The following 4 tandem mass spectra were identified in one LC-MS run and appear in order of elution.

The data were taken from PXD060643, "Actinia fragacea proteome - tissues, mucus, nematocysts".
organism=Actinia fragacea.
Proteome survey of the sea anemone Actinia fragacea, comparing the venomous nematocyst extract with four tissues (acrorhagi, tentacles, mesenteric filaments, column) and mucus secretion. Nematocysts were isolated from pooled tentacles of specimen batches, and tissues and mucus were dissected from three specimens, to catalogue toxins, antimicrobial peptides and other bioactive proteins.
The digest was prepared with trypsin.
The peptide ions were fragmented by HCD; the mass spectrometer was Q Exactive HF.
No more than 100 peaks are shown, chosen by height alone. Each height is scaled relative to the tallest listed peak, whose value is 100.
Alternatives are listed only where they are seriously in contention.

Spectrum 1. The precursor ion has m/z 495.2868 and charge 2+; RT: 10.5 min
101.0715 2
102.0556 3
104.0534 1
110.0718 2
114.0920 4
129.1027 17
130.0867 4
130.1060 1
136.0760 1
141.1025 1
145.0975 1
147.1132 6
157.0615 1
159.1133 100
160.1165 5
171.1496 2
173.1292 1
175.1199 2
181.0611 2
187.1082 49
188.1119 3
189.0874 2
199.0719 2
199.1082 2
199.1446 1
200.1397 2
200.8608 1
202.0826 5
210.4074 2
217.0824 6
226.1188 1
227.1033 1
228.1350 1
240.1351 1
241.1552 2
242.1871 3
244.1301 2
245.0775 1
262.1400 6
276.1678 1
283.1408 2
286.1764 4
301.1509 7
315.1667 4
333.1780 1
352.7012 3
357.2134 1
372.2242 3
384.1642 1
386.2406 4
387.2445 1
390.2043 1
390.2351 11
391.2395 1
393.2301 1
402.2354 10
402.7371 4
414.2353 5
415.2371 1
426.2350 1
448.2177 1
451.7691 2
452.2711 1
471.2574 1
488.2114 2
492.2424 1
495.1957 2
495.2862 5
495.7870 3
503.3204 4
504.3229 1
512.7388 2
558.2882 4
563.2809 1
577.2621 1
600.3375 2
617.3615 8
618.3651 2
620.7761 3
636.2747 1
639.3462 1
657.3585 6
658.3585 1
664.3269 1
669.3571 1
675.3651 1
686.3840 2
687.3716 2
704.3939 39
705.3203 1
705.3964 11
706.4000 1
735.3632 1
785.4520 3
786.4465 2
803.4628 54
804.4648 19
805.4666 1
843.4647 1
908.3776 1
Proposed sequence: SVVSNIKDK, 0.99
Chemical formula: C42H76N12O15; Calculated mass: 988.5553 Da; Neutral mass: 988.559 Da; Order not fixed by the main ion series: none
Peak identities: 147.1132 -> y(1), 262.1400 -> y(2), 390.2351 -> y(3), 503.3204 -> y(4), 617.3615 -> y(5), 704.3939 -> y(6), 352.7012 -> y(6)²⁺, 803.4628 -> y(7), 402.2354 -> y(7)²⁺, 451.7691 -> y(8)²⁺, 187.1082 -> b(2), 286.1764 -> b(3), 600.3375 -> b(6), 843.4647 -> b(8), 129.1027 -> y(1)-H2O, 130.0867 -> y(1)-NH3, 244.1301 -> y(2)-H2O, 372.2242 -> y(3)-H2O, 686.3840 -> y(6)-H2O, 687.3716 -> y(6)-NH3, 785.4520 -> y(7)-H2O, 393.2301 -> y(7)-H2O²⁺, 159.1133 -> a(2), 495.2862 -> p²⁺, 171.1496 -> VV-CO internal, 199.1446 -> VV internal, 200.1397 -> NI-CO internal, 202.0826 -> SN internal, 228.1350 -> NI internal, 242.1871 -> IK internal, 283.1408 -> VSN-H2O internal, 301.1509 -> VSN internal, 315.1667 -> SNI internal, 357.2134 -> IKD internal, 414.2353 -> VSNI internal, 471.2574 -> NIKD internal, 130.1060 -> y(1)-H2O+i, 160.1165 -> a(2)+i, 188.1119 -> b(2)+i, 391.2395 -> y(3)+i, 402.7371 -> y(7)²⁺+i, 415.2371 -> VSNI internal+i, 452.2711 -> y(8)²⁺+i, 495.7870 -> p²⁺+i, 504.3229 -> y(4)+i, 618.3651 -> y(5)+i, 705.3964 -> y(6)+i, 706.4000 -> y(6)+2i, 804.4648 -> y(7)+i, 805.4666 -> y(7)+2i

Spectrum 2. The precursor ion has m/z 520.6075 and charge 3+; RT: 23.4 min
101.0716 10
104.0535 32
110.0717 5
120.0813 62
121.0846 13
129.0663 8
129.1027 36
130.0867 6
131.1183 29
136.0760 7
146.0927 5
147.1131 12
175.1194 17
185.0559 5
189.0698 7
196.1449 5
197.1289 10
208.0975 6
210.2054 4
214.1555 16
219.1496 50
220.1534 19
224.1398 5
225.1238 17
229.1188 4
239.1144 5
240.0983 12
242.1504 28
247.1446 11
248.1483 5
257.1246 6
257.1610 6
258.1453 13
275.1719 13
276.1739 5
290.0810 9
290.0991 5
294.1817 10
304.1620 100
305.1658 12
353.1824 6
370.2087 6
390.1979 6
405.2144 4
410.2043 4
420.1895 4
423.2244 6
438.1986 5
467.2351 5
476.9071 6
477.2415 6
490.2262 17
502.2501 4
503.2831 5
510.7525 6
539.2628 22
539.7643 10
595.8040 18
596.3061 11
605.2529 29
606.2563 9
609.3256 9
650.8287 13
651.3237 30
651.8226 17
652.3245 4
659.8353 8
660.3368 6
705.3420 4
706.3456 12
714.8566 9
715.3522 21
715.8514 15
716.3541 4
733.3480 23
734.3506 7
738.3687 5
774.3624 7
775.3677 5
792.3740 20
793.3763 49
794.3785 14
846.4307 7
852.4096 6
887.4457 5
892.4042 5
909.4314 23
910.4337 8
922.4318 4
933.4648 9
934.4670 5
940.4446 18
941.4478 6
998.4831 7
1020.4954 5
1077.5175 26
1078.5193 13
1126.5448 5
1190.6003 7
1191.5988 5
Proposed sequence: IQQLGSSLKDADER, 0.99
Chemical formula: C64H110N20O25; Calculated mass: 1558.7951 Da; Neutral mass: 1558.801 Da; Order not fixed by the main ion series: I1-Q2, A11-D12
Peak identities: 175.1194 -> y(1), 304.1620 -> y(2), 490.2262 -> y(4), 605.2529 -> y(5), 733.3480 -> y(6), 846.4307 -> y(7), 933.4648 -> y(8), 467.2351 -> y(8)²⁺, 1020.4954 -> y(9), 510.7525 -> y(9)²⁺, 1077.5175 -> y(10), 539.2628 -> y(10)²⁺, 1190.6003 -> y(11), 595.8040 -> y(11)²⁺, 659.8353 -> y(12)²⁺, 242.1504 -> b(2), 370.2087 -> b(3), 650.8287 -> y(12)-H2O²⁺, 651.3237 -> y(12)-NH3²⁺, 714.8566 -> y(13)-H2O²⁺, 715.3522 -> y(13)-NH3²⁺, 224.1398 -> b(2)-H2O, 225.1238 -> b(2)-NH3, 353.1824 -> b(3)-NH3, 214.1555 -> a(2), 257.1246 -> QQ internal, 258.1453 -> LGS internal, 101.0716 -> Imm-Q, 305.1658 -> y(2)+i, 539.7643 -> y(10)²⁺+i, 596.3061 -> y(11)²⁺+i, 606.2563 -> y(5)+i, 651.8226 -> y(12)-NH3²⁺+i, 652.3245 -> y(12)-NH3²⁺+2i, 660.3368 -> y(12)²⁺+i, 715.8514 -> y(13)-NH3²⁺+i, 716.3541 -> y(13)-NH3²⁺+2i, 734.3506 -> y(6)+i, 934.4670 -> y(8)+i, 1078.5193 -> y(10)+i, 1191.5988 -> y(11)+i

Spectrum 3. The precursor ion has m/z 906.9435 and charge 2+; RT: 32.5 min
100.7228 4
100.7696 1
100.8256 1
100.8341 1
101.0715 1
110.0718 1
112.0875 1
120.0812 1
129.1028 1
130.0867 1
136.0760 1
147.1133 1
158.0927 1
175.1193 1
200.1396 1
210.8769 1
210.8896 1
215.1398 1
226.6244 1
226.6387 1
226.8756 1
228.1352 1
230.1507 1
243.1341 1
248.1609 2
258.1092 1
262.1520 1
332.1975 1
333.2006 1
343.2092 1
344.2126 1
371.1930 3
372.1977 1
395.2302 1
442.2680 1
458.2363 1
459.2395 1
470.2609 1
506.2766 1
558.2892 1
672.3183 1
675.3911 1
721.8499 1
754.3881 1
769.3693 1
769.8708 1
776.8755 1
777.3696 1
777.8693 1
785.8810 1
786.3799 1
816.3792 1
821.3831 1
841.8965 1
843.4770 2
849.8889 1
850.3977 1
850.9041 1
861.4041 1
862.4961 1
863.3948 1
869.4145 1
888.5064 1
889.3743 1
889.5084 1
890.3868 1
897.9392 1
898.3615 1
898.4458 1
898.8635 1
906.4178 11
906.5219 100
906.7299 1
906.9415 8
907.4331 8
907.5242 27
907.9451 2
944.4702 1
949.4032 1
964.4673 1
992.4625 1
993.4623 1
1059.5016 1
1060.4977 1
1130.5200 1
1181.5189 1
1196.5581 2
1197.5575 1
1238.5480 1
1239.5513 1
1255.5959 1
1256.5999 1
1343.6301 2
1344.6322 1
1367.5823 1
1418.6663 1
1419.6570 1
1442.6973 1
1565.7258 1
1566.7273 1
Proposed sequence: LEQVFHDKEEYFTK, 0.99
Chemical formula: C84H121N19O26; Calculated mass: 1811.8730 Da; Neutral mass: 1811.872 Da; Order not fixed by the main ion series: none
Peak identities: 147.1133 -> y(1), 248.1609 -> y(2), 395.2302 -> y(3), 558.2892 -> y(4), 816.3792 -> y(6), 944.4702 -> y(7), 1059.5016 -> y(8), 1196.5581 -> y(9), 1343.6301 -> y(10), 672.3183 -> y(10)²⁺, 1442.6973 -> y(11), 721.8499 -> y(11)²⁺, 785.8810 -> y(12)²⁺, 850.3977 -> y(13)²⁺, 243.1341 -> b(2), 371.1930 -> b(3), 470.2609 -> b(4), 754.3881 -> b(6), 869.4145 -> b(7), 1255.5959 -> b(10), 1418.6663 -> b(11), 1565.7258 -> b(12), 129.1028 -> y(1)-H2O, 130.0867 -> y(1)-NH3, 230.1507 -> y(2)-H2O, 776.8755 -> y(12)-H2O²⁺, 777.3696 -> y(12)-NH3²⁺, 841.8965 -> y(13)-NH3²⁺, 215.1398 -> a(2), 442.2680 -> a(4), 897.9392 -> p-H2O²⁺, 906.9415 -> p²⁺, 200.1396 -> QV-CO internal, 228.1352 -> QV internal, 258.1092 -> EQ internal, 101.0715 -> Imm-Q, 110.0718 -> Imm-H, 120.0812 -> Imm-F, 136.0760 -> Imm-Y, 372.1977 -> b(3)+i, 777.8693 -> y(12)-NH3²⁺+i, 786.3799 -> y(12)²⁺+i, 850.9041 -> y(13)²⁺+i, 898.4458 -> p-H2O²⁺+i, 1060.4977 -> y(8)+i, 1197.5575 -> y(9)+i, 1256.5999 -> b(10)+i, 1344.6322 -> y(10)+i, 1566.7273 -> b(12)+i

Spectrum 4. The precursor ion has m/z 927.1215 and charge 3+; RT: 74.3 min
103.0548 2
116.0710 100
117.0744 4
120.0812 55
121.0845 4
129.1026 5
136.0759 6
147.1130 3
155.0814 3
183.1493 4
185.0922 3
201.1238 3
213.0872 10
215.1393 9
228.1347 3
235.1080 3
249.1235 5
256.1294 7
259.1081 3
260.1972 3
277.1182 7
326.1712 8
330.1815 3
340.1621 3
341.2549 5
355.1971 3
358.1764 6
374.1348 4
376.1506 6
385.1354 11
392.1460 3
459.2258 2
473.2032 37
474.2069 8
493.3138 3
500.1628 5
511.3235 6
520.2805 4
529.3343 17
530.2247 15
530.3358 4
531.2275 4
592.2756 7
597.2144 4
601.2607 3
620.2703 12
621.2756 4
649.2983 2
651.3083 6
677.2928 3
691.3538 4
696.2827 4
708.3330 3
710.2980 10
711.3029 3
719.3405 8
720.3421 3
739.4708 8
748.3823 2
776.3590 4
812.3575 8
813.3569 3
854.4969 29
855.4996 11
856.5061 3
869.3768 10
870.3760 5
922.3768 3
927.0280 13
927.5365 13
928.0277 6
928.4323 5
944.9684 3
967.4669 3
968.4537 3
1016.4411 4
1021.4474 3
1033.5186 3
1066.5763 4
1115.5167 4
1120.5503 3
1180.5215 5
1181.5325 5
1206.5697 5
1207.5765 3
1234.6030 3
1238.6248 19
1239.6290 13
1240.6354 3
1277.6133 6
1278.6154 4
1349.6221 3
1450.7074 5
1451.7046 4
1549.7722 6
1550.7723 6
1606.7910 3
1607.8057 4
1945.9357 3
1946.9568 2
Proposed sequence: KLVSTPIDPDGDPDVGPNAGPPYDFVP, 0.99
Chemical formula: C126H187N29O42; Calculated mass: 2778.3388 Da; Neutral mass: 2778.343 Da; Order not fixed by the main ion series: K1-V3, S4-T5, P6-I7, P9-D10, G11-D12, P13-D14, P17-A19, P21-F25
Peak identities: 116.0710 -> y(1), 215.1393 -> y(2), 341.2549 -> b(3), 529.3343 -> b(5), 739.4708 -> b(7), 854.4969 -> b(8), 1066.5763 -> b(10), 1238.6248 -> b(12), 1450.7074 -> b(14), 1549.7722 -> b(15), 1606.7910 -> b(16), 944.9684 -> b(19)²⁺, 1945.9357 -> b(20), 459.2258 -> y(4)-H2O, 719.3405 -> y(6)-H2O, 511.3235 -> b(5)-H2O, 155.0814 -> GP internal, 185.0922 -> DP-CO internal, 213.0872 -> DP internal, 326.1712 -> PID internal, 340.1621 -> GPNA internal, 358.1764 -> PPY internal, 376.1506 -> PYD internal, 385.1354 -> DPDG internal, 473.2032 -> PPYD internal, 597.2144 -> PDGDPD internal, 620.2703 -> PPYDF internal, 120.0812 -> Imm-F, 136.0759 -> Imm-Y, 117.0744 -> y(1)+i, 121.0845 -> Imm-F+i, 474.2069 -> PPYD internal+i, 530.3358 -> b(5)+i, 621.2756 -> PPYDF internal+i, 720.3421 -> y(6)-H2O+i, 855.4996 -> b(8)+i, 856.5061 -> b(8)+2i, 1239.6290 -> b(12)+i, 1240.6354 -> b(12)+2i, 1451.7046 -> b(14)+i, 1550.7723 -> b(15)+i, 1607.8057 -> b(16)+i